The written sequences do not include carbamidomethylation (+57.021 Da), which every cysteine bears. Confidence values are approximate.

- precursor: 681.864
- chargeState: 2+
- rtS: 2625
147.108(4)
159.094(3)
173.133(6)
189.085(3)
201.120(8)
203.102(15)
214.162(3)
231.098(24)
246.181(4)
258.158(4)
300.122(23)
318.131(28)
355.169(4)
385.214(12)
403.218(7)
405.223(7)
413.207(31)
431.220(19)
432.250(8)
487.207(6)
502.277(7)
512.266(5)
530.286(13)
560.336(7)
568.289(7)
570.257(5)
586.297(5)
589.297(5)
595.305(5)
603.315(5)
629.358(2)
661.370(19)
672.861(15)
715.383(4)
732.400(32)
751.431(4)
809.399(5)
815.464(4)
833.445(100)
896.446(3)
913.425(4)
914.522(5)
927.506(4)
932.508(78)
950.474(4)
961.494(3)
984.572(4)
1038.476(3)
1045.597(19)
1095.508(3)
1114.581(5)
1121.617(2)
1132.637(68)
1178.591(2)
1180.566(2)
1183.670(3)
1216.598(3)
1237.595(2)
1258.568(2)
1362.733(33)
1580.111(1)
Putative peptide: TESIVTATQWVK
Confidence in the match: 0.99
Modified residues: none
Annotated peaks: 147.108 = y1; 159.094 = imm(W); 201.120 = int(SI); 203.102 = a2; 231.098 = b2; 246.181 = y2; 300.122 = b3-H2O; 318.131 = b3; 403.218 = a4; 413.207 = b4-H2O; 431.220 = b4; 432.250 = y3; 512.266 = b5-H2O; 530.286 = b5; 560.336 = y4; 661.370 = y5; 672.861 = p-H2O(2+); 715.383 = y6-NH3; 732.400 = y6; 815.464 = y7-H2O; 833.445 = y7; 914.522 = y8-H2O; 932.508 = y8; 1045.597 = y9; 1114.581 = y10-H2O; 1132.637 = y10; 1216.598 = b11; 1362.733 = p

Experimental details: Peptides were generated by digestion with trypsin.